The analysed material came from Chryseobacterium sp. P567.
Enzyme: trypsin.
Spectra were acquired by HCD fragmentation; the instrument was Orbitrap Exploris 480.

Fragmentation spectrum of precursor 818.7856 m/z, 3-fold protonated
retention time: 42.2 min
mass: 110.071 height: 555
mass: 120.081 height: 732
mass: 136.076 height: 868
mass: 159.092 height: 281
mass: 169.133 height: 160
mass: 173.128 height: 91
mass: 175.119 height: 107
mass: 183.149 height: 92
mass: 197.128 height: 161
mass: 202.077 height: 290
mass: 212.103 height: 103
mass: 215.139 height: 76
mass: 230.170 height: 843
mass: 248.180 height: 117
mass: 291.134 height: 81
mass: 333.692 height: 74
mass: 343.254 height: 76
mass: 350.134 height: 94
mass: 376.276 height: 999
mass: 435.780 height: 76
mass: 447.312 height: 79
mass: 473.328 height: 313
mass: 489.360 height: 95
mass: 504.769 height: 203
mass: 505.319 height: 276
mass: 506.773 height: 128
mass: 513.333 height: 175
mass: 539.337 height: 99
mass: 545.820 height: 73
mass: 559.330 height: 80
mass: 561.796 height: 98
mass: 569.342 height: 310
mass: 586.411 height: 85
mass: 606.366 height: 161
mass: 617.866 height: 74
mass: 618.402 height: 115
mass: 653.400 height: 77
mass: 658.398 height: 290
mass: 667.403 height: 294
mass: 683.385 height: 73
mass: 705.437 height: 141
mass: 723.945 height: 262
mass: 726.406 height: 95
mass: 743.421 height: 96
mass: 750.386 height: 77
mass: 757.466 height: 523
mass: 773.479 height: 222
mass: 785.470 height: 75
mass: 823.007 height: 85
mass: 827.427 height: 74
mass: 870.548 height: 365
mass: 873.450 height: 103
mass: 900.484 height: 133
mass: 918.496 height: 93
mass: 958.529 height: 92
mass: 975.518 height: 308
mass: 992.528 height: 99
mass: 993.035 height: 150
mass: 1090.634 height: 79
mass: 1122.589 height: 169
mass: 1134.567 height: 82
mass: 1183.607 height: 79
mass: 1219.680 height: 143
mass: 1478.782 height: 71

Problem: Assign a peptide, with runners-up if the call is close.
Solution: [TMT6plex]-VETVVIYGELFGGGYQHK[TMT6plex]
P(correct): 99%
Other possibilities: none

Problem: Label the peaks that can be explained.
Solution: 376.28 = y1, 513.33 = y2, 918.50 = y6, 975.52 = y7, 1122.59 = y8, 561.80 = y8 2+, 559.33 = b3, 658.40 = b4, 757.47 = b5, 870.55 = b6, 1090.63 = b8, 1219.68 = b9, 350.13 = int(YGE), 110.07 = immonium H, 120.08 = immonium F, 136.08 = immonium Y, 230.17 = intact tag